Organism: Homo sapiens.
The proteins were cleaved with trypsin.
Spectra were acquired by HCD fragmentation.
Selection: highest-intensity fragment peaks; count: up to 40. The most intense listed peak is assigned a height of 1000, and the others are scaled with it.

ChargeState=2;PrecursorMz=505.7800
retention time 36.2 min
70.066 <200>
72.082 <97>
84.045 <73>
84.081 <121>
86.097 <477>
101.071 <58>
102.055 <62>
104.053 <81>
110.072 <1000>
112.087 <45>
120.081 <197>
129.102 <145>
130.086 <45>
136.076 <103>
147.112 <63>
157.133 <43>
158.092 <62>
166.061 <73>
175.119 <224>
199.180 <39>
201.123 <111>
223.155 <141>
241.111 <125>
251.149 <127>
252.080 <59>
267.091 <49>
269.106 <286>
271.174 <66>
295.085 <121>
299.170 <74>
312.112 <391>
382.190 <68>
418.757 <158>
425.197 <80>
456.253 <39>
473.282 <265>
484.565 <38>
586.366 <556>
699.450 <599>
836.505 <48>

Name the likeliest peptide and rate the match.
(carb)-MHLLGQLR (very strong, 99%)

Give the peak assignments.
H immonium	110.07
y6	699.45
y5	586.37
L/I immonium	86.10
b2	312.11
y4	473.28
y1	175.12
y7++	418.76
int(HL-CO)	223.16
int(HL)	251.15
M immonium	104.05
b3	425.20
int(LGQ)	299.17
Q-NH3 immonium	84.05
y2-NH3	271.17
y1-NH3	158.09
Q immonium	101.07
y7	836.51
R-NH3 immonium	112.09
y4-NH3	456.25